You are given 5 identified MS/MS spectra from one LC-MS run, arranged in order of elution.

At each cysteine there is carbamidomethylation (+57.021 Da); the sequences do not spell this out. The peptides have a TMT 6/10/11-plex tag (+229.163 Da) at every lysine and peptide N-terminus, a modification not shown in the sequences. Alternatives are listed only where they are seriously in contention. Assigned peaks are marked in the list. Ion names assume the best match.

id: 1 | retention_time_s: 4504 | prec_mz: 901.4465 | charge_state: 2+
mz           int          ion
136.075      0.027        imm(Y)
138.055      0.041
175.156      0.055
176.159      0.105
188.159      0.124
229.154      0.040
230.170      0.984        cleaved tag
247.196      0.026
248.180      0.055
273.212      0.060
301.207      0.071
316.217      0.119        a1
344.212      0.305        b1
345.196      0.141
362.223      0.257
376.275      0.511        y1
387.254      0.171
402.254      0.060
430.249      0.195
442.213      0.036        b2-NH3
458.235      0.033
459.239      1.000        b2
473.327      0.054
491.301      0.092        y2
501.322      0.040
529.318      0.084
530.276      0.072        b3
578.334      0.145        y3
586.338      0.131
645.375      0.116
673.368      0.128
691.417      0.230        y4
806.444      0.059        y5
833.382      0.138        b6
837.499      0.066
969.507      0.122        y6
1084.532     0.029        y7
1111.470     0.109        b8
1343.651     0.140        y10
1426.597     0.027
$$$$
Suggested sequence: NN[Deamidated]ASTDYDLSDK (very likely, 90%); or N[Deamidated]NASTDYDLSDK (long shot, 10%)
These differ only in where the modification sits.
Elemental formula: C70[13C]8H122N16[15N]2O30
Mass error: +0.1 ppm
Intensity explained: 66%
Protein match: Large ribosomal subunit protein uL3 (RPL3, P39023)
Species: Homo sapiens

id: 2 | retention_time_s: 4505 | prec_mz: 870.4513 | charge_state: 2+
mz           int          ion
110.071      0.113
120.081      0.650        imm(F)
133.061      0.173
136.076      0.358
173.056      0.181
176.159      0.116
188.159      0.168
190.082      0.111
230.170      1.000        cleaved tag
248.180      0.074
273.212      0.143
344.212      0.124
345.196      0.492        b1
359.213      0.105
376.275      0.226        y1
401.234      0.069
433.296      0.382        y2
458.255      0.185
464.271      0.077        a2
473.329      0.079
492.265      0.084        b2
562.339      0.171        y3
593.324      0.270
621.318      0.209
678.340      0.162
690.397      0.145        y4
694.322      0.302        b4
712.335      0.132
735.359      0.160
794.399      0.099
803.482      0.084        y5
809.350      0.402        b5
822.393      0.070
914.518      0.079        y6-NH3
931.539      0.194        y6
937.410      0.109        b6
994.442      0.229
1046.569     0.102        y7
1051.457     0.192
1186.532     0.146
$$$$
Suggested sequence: N[Deamidated]FSDN[Deamidated]QLQEGK (very likely, 90%)
Elemental formula: C69[13C]8H120N16[15N]2O27
Mass error: +5.8 ppm
Intensity explained: 55%
Protein match: Transgelin-2 (TAGLN2, P37802)
Species: Homo sapiens

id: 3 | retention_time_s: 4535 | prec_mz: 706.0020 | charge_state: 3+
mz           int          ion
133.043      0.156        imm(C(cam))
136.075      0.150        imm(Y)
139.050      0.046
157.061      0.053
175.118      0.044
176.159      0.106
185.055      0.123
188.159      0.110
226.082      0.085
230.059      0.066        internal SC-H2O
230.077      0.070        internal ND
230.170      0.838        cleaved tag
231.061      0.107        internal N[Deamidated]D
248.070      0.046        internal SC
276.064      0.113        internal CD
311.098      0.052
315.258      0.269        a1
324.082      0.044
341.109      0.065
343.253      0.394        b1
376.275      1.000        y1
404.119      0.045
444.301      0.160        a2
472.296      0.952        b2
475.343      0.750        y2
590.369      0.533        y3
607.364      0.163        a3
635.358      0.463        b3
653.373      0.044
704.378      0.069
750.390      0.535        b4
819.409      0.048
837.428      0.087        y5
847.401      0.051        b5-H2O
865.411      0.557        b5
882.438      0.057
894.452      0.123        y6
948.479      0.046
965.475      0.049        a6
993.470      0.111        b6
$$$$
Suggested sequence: IEYN[Deamidated]DQNDGSCDVK (very likely, 95%)
Elemental formula: C82[13C]8H140N20[15N]2O34S
Mass error: +0.5 ppm
Intensity explained: 88%
Protein match: Filamin-B (FLNB, O75369)
Species: Homo sapiens

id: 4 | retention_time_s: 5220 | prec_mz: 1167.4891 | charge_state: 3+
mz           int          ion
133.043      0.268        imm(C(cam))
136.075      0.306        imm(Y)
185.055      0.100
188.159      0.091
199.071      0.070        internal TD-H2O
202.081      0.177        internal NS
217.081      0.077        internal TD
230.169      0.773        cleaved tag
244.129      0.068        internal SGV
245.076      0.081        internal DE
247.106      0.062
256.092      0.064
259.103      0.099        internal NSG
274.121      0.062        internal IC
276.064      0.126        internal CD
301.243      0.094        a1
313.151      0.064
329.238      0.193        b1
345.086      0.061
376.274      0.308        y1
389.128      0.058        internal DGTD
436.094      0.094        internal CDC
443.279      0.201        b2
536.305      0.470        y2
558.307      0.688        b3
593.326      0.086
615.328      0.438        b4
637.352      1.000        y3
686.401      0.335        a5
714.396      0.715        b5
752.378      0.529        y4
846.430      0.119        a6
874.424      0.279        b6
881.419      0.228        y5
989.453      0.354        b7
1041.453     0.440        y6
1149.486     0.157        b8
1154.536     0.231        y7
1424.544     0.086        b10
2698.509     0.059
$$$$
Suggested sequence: VNDGVCDCCDGTDEYNSGVICEN[Deamidated]TCK (near certain, 99%)
Elemental formula: C132[13C]8H220N36[15N]2O56S5
Mass error: +3.0 ppm
Intensity explained: 94%
Protein match: Glucosidase 2 subunit beta (PRKCSH, P14314)
Species: Homo sapiens

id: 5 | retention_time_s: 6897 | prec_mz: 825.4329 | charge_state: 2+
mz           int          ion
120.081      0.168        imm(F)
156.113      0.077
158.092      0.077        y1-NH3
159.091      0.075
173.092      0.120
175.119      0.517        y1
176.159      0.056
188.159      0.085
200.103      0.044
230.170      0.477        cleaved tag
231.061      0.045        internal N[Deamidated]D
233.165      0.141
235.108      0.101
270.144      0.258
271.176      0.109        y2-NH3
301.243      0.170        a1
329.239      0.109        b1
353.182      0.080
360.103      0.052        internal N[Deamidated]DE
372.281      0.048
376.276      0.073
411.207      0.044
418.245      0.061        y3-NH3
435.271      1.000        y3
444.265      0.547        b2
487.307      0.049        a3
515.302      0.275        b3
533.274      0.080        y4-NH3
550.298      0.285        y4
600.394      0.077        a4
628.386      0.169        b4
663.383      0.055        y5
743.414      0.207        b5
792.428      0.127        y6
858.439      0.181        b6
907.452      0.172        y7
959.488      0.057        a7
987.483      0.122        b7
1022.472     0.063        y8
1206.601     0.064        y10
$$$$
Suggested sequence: VDALN[Deamidated]DEIN[Deamidated]FLR (near certain, 99%)
Elemental formula: C70[13C]4H117N16[15N]O25
Mass error: +0.1 ppm
Intensity explained: 82%
Protein match: Keratin, type II cytoskeletal 7 (KRT7, P08729)
Species: Homo sapiens

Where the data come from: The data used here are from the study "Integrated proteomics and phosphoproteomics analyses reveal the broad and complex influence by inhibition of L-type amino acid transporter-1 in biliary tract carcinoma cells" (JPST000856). Organism of origin: Homo sapiens. Recorded for this sample: strain: KKU-213; material: biliary tract cancer cells; extract: whole proteome. The proteins were cleaved with trypsin. Data were collected on Q Exactive.